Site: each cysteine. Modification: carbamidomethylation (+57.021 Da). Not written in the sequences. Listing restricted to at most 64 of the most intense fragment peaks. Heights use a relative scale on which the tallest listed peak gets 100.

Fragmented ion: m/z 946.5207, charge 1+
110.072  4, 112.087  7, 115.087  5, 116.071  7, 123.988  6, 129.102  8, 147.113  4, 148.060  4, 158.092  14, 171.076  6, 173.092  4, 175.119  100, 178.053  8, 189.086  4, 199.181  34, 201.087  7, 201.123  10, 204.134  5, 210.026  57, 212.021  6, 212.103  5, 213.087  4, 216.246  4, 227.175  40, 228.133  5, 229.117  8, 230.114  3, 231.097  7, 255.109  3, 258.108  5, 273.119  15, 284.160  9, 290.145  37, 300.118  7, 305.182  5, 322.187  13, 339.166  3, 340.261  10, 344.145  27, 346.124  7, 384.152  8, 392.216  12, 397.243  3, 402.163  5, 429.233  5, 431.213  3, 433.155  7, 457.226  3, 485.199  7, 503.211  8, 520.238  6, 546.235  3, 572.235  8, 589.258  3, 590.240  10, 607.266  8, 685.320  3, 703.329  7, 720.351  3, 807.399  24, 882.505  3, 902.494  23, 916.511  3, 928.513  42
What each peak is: 175.119 is y1 +R; 290.145 is y2 +D; 520.238 is y4 +TE; 607.266 is y5 +S; 720.351 is y6 +L; 227.175 is b2 +II; 340.261 is b3 +L; 503.211 is y4-NH3; 589.258 is y5-H2O; 590.240 is y5-NH3; 703.329 is y6-NH3; 199.181 is a2; 928.513 is parent-H2O; 171.076 is int(ST-H2O); 189.086 is int(ST); 201.123 is int(LS); 213.087 is int(TE-H2O); 231.097 is int(TE); 346.124 is int(TED); 431.213 is int(LSTE); 433.155 is int(STED); 112.087 is imm. R-NH3
Peptide call: IILSTEDR
Estimated confidence: confident, 99%
Modified residues: none; Formula: C40H71N11O15; Theoretical neutral mass: 945.5131 Da; Error: +0.3 ppm; From protein: Delta(14)-sterol reductase LBR (Lbr, Q3U9G9); Precursor neutral mass: 945.513 Da

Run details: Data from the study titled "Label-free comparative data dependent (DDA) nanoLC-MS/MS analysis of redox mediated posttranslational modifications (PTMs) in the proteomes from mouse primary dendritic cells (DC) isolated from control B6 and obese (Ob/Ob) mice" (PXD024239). Source organism: Mus musculus. The study asks whether obesity and type 2 diabetes-like metabolic conditions increase glycation, glycoxidation and carbonylation of proteins in antigen presenting cells. Dendritic cells were isolated from leptin-deficient Ob/Ob mice and age-matched C57BL/6 controls in biological triplicates, and label-free bottom-up proteomics mapped redox-mediated post-translational modifications. Digestion protease: trypsin. MS used: Q Exactive HF.